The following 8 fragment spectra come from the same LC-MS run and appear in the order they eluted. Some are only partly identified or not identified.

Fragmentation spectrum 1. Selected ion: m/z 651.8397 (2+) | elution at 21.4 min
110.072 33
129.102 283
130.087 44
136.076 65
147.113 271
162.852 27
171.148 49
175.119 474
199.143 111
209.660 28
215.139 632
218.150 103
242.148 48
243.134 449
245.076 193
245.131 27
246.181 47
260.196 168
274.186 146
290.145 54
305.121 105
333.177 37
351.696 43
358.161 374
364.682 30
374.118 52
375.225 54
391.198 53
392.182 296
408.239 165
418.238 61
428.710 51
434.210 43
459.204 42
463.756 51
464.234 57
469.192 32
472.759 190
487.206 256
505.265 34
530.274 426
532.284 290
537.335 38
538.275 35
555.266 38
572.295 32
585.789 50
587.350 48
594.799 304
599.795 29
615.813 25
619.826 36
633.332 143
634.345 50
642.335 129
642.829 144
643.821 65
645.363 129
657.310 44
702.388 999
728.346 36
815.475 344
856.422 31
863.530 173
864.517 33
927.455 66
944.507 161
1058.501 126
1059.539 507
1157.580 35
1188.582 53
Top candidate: LEDELGINKDR via the M+1 peak [99%]
Share of listed intensity explained: 67%; Neutral mass: 1301.665 Da (M+1 peak)
Assignments: 175.119 = y_1, 290.145 = y_2, 418.238 = y_3, 532.284 = y_4, 645.363 = y_5, 702.388 = y_6, 351.696 = y_6^2, 815.475 = y_7, 408.239 = y_7^2, 944.507 = y_8, 472.759 = y_8^2, 1059.539 = y_9, 530.274 = y_9^2, 1188.582 = y_10, 594.799 = y_10^2, 243.134 = b_2, 358.161 = b_3, 487.206 = b_4, 657.310 = b_6, 463.756 = y_8-18^2, 585.789 = y_10-18^2, 469.192 = b_4-18, 215.139 = a_2, 459.204 = a_4, 642.335 = parent-18^2, 642.829 = parent-17^2, 245.076 = internal-ED, 374.118 = internal-EDE

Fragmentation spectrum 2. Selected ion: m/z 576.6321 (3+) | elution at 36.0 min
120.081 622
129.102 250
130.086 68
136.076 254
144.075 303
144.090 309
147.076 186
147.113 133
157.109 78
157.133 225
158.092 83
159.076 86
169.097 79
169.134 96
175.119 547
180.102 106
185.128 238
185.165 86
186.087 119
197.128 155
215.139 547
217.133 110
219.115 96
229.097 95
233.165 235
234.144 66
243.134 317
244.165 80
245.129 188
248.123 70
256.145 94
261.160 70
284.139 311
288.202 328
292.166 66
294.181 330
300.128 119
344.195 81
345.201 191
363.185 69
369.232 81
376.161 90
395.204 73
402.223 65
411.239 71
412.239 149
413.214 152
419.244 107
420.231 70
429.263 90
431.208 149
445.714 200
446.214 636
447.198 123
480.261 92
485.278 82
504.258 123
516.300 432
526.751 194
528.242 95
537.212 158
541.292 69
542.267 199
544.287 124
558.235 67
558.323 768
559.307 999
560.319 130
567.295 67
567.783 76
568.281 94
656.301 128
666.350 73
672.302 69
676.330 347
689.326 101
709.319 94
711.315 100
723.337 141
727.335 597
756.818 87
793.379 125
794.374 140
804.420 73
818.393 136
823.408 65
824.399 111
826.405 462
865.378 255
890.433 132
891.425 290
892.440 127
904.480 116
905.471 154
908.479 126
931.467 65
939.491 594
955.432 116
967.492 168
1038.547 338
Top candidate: LEANNFVLVAQDHEK via the M+1 peak [99%]
Share of listed intensity explained: 27%; Neutral mass: 1726.874 Da (M+1 peak)
Assignments: 147.113 = y_1, 413.214 = y_3, 528.242 = y_4, 656.301 = y_5, 727.335 = y_6, 826.405 = y_7, 939.491 = y_8, 1038.547 = y_9, 243.134 = b_2, 689.326 = b_6, 129.102 = y_1-18, 130.086 = y_1-17, 395.204 = y_3-18, 709.319 = y_6-18, 672.302 = b_6-17, 215.139 = a_2, 300.128 = internal-ANN, 376.161 = internal-NNF, 447.198 = internal-ANNF, 120.081 = immonium F

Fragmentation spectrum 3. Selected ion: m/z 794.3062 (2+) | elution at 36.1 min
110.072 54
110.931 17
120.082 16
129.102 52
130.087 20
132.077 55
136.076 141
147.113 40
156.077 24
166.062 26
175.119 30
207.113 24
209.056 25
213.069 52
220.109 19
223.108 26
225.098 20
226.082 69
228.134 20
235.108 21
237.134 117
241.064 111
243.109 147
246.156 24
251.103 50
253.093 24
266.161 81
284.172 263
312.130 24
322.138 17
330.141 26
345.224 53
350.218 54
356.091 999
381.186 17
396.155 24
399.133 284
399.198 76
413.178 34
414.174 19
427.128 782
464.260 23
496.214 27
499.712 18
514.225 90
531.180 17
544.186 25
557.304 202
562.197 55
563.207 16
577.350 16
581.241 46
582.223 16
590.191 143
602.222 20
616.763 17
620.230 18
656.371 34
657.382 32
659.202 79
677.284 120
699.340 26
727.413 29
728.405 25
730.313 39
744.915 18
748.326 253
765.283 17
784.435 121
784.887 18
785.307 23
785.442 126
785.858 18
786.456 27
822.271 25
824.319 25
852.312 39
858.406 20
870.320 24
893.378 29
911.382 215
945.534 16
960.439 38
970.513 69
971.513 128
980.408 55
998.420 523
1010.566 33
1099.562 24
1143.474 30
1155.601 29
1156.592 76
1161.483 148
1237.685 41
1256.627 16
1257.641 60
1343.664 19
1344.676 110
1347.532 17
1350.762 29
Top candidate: C(+39.99)PDAYSYAYDDHK [75%]
Neutral mass: 1586.598 Da
Assignments: 147.113 = y_1, 284.172 = y_2, 399.198 = y_3, 514.225 = y_4, 677.284 = y_5, 748.326 = y_6, 911.382 = y_7, 998.420 = y_8, 499.712 = y_8^2, 1161.483 = y_9, 581.241 = y_9^2, 616.763 = y_10^2, 241.064 = b_2, 356.091 = b_3, 427.128 = b_4, 590.191 = b_5, 129.102 = y_1-18, 130.087 = y_1-17, 266.161 = y_2-18, 381.186 = y_3-18, 496.214 = y_4-18, 730.313 = y_6-18, 893.378 = y_7-18, 980.408 = y_8-18, 1143.474 = y_9-18, 822.271 = b_7-18, 213.069 = a_2, 399.133 = a_4, 562.197 = a_5, 785.307 = parent-18^2, 207.113 = internal-AY-28, 223.108 = internal-YS-28, 225.098 = internal-DH-28, 235.108 = internal-AY, 251.103 = internal-YS, 253.093 = internal-DH, 322.138 = internal-AYS, 531.180 = internal-YDDH, 110.072 = immonium H, 136.076 = immonium Y

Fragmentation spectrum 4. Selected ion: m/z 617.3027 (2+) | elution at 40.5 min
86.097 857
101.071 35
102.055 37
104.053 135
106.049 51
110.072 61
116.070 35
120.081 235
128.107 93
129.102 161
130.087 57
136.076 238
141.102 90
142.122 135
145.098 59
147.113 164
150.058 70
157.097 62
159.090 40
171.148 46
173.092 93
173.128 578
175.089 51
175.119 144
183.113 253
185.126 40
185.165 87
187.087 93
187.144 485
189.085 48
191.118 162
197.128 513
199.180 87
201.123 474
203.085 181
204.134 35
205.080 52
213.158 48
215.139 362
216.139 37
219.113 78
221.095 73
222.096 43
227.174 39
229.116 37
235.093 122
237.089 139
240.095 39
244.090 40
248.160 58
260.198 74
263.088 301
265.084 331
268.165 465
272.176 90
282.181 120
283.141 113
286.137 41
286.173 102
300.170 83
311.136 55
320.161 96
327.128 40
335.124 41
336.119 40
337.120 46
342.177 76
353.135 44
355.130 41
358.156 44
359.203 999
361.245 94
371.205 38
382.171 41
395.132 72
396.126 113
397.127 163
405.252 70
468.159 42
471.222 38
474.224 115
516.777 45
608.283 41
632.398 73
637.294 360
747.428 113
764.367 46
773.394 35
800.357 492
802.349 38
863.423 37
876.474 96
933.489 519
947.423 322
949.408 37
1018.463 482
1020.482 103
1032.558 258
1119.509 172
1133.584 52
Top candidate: ITAFYYDPSR via the M+1 peak [99%]
Share of listed intensity explained: 47%; Neutral mass: 1232.591 Da (M+1 peak)
Assignments: 175.119 = y_1, 359.203 = y_3, 637.294 = y_5, 800.357 = y_6, 947.423 = y_7, 1018.463 = y_8, 1119.509 = y_9, 215.139 = b_2, 286.173 = b_3, 342.177 = y_3-17, 197.128 = b_2-18, 268.165 = b_3-18, 187.144 = a_2, 608.283 = parent-17^2, 145.098 = internal-TA-28, 173.092 = internal-TA, 191.118 = internal-AF-28, 219.113 = internal-AF, 311.136 = internal-FY, 320.161 = internal-TAF, 86.097 = immonium L/I, 120.081 = immonium F, 136.076 = immonium Y

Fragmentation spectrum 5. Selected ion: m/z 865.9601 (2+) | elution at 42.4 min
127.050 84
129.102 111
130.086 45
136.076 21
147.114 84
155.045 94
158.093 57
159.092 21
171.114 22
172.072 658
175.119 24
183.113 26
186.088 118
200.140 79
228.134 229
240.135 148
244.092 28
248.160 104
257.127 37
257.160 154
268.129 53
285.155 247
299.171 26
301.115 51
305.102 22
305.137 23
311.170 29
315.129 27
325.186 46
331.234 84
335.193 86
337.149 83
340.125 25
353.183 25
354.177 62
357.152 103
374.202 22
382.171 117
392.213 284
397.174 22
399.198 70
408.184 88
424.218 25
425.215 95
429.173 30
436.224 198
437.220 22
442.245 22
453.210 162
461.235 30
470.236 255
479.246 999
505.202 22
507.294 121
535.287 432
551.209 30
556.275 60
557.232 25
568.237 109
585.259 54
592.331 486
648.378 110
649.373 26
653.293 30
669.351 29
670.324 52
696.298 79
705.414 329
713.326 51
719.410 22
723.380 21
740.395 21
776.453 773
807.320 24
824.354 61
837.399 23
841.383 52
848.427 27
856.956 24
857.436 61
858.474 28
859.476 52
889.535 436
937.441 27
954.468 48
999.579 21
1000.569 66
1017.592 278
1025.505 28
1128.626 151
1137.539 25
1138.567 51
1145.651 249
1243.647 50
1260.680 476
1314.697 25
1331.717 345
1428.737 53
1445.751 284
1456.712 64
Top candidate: GNINADQQIALISGSTK via the M+1 peak [99%]
Share of listed intensity explained: 76%; Neutral mass: 1729.906 Da (M+1 peak)
Assignments: 147.114 = y_1, 248.160 = y_2, 335.193 = y_3, 392.213 = y_4, 479.246 = y_5, 592.331 = y_6, 705.414 = y_7, 776.453 = y_8, 889.535 = y_9, 1017.592 = y_10, 1145.651 = y_11, 1260.680 = y_12, 1331.717 = y_13, 1445.751 = y_14, 723.380 = y_14^2, 172.072 = b_2, 285.155 = b_3, 399.198 = b_4, 470.236 = b_5, 585.259 = b_6, 713.326 = b_7, 841.383 = b_8, 954.468 = b_9, 1025.505 = b_10, 129.102 = y_1-18, 130.086 = y_1-17, 374.202 = y_4-18, 461.235 = y_5-18, 999.579 = y_10-18, 1000.569 = y_10-17, 1128.626 = y_11-17, 1243.647 = y_12-17, 1314.697 = y_13-17, 1428.737 = y_14-17, 155.045 = b_2-17, 268.129 = b_3-17, 382.171 = b_4-17, 453.210 = b_5-17, 568.237 = b_6-17, 696.298 = b_7-17, 824.354 = b_8-17, 937.441 = b_9-17, 257.160 = a_3, 158.093 = internal-NA-28, 186.088 = internal-NA, 200.140 = internal-NI-28, 228.134 = internal-NI, 244.092 = internal-DQ, 299.171 = internal-INA, 301.115 = internal-NAD, 315.129 = internal-ADQ, 429.173 = internal-NADQ

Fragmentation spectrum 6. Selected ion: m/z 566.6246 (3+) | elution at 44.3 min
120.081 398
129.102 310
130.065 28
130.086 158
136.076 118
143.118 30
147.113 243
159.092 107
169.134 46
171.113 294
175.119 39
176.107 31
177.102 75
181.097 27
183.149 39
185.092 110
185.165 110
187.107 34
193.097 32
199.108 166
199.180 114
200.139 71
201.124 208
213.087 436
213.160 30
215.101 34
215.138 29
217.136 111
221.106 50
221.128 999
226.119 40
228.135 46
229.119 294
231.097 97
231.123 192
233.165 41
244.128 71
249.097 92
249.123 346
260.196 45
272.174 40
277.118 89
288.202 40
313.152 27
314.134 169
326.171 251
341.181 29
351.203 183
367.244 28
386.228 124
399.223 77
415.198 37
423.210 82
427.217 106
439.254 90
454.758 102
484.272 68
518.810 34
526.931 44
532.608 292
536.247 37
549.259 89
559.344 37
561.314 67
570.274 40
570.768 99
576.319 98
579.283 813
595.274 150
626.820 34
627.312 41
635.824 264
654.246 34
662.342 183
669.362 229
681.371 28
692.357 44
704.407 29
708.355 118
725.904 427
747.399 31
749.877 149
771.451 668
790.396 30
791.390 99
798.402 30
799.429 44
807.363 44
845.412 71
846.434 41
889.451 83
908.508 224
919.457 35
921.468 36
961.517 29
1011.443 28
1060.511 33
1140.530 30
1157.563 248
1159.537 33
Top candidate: TPDILPTNHIEDGFK via the M+1 peak [99%]
Share of listed intensity explained: 41%; Neutral mass: 1696.852 Da (M+1 peak)
Assignments: 147.113 = y_1, 351.203 = y_3, 176.107 = y_3^2, 595.274 = y_5, 708.355 = y_6, 845.412 = y_7, 423.210 = y_7^2, 1060.511 = y_9, 1157.563 = y_10, 579.283 = y_10^2, 635.824 = y_11^2, 692.357 = y_12^2, 749.877 = y_13^2, 798.402 = y_14^2, 532.608 = y_14^3, 199.108 = b_2, 314.134 = b_3, 427.217 = b_4, 129.102 = y_1-18, 130.086 = y_1-17, 1140.530 = y_10-17, 570.274 = y_10-18^2, 570.768 = y_10-17^2, 626.820 = y_11-18^2, 627.312 = y_11-17^2, 181.097 = b_2-18, 171.113 = a_2, 399.223 = a_4, 313.152 = internal-PTN, 326.171 = internal-PDI, 439.254 = internal-PDIL, 120.081 = immonium F

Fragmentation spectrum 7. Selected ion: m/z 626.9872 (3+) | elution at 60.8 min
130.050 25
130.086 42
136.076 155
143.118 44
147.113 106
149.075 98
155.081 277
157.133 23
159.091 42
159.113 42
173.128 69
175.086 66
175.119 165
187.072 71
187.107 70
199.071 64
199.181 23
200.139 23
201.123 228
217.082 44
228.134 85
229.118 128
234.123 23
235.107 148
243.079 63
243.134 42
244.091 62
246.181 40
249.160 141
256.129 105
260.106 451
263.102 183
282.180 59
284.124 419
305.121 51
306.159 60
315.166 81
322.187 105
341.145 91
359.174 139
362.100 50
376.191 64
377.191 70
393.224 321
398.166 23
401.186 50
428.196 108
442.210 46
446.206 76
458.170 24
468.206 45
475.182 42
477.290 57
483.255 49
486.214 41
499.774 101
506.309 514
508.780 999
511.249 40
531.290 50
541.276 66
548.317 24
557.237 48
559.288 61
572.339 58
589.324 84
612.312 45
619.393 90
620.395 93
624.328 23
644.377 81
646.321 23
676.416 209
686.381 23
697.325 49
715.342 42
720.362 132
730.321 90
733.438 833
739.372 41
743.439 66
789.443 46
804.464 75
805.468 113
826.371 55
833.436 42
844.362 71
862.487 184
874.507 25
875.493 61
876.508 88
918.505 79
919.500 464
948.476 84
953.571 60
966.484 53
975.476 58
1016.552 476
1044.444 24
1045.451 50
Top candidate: MQVSLSSEPGEGGIIAFR via the M+1 peak [99%]
Share of listed intensity explained: 63%; Neutral mass: 1877.940 Da (M+1 peak)
Assignments: 175.119 = y_1, 322.187 = y_2, 393.224 = y_3, 506.309 = y_4, 619.393 = y_5, 676.416 = y_6, 733.438 = y_7, 919.500 = y_9, 1016.552 = y_10, 508.780 = y_10^2, 260.106 = b_2, 359.174 = b_3, 446.206 = b_4, 559.288 = b_5, 646.321 = b_6, 499.774 = y_10-18^2, 243.079 = b_2-17, 428.196 = b_4-18, 541.276 = b_5-18, 715.342 = b_7-18, 155.081 = internal-PG, 159.113 = internal-VS-28, 173.128 = internal-SL-28, 187.072 = internal-GE, 187.107 = internal-VS, 199.071 = internal-SE-18, 200.139 = internal-QV-28, 201.123 = internal-SL, 217.082 = internal-SE, 228.134 = internal-QV, 244.091 = internal-GEG, 284.124 = internal-EPG, 315.166 = internal-QVS, 341.145 = internal-PGEG, 398.166 = internal-PGEGG, 511.249 = internal-PGEGGI, 620.395 = y_5 isotope

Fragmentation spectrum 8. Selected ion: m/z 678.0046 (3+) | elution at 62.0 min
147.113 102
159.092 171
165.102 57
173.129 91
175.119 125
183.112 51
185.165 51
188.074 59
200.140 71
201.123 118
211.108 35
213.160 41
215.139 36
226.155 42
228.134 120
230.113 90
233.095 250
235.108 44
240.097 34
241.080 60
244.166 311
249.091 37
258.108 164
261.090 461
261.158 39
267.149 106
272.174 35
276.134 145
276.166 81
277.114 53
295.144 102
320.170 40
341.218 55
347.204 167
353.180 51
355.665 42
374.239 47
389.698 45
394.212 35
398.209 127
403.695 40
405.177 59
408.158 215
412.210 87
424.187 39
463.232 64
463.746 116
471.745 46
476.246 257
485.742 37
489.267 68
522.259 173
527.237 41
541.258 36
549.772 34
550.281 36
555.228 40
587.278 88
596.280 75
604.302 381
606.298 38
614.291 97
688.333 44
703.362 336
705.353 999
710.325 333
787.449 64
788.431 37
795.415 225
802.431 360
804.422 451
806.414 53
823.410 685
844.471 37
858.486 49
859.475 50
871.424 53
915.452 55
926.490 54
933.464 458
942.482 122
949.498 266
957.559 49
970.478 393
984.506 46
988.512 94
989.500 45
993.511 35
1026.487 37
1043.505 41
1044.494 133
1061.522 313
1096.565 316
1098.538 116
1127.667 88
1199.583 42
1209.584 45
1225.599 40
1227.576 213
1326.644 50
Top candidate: YRFENLFQEVTQEATR via the M+1 peak [99%]
Share of listed intensity explained: 59%; Neutral mass: 2030.992 Da (M+1 peak)
Assignments: 175.119 = y_1, 276.166 = y_2, 347.204 = y_3, 476.246 = y_4, 604.302 = y_5, 705.353 = y_6, 353.180 = y_6^2, 804.422 = y_7, 933.464 = y_8, 1061.522 = y_9, 320.170 = b_2, 596.280 = b_4, 710.325 = b_5, 355.665 = b_5^2, 823.410 = b_6, 412.210 = b_6^2, 970.478 = b_7, 485.742 = b_7^2, 1098.538 = b_8, 549.772 = b_8^2, 1227.576 = b_9, 614.291 = b_9^2, 1326.644 = b_10, 165.102 = y_3-18^2, 230.113 = y_4-17^2, 587.278 = y_5-17, 915.452 = y_8-18, 1043.505 = y_9-18, 1044.494 = y_9-17, 522.259 = y_9-18^2, 403.695 = b_6-17^2, 541.258 = b_8-17^2, 795.415 = a_6, 942.482 = a_7, 1199.583 = a_9, 173.129 = internal-VT-28, 183.112 = internal-VT-18, 200.140 = internal-NL-28, 201.123 = internal-VT, 228.134 = internal-NL, 240.097 = internal-QE-18, 258.108 = internal-QE, 261.158 = internal-LF, 276.134 = internal-FQ, 405.177 = internal-FQE

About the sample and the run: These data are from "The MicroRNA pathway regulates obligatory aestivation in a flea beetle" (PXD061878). The sample originates from Psylliodes chrysocephalus. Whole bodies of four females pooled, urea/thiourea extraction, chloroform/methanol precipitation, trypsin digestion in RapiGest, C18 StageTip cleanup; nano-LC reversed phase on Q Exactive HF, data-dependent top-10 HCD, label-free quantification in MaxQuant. Sample details: material: whole body, adult females (pool of 4). Proteolysis: trypsin. Fragment ions were generated by HCD.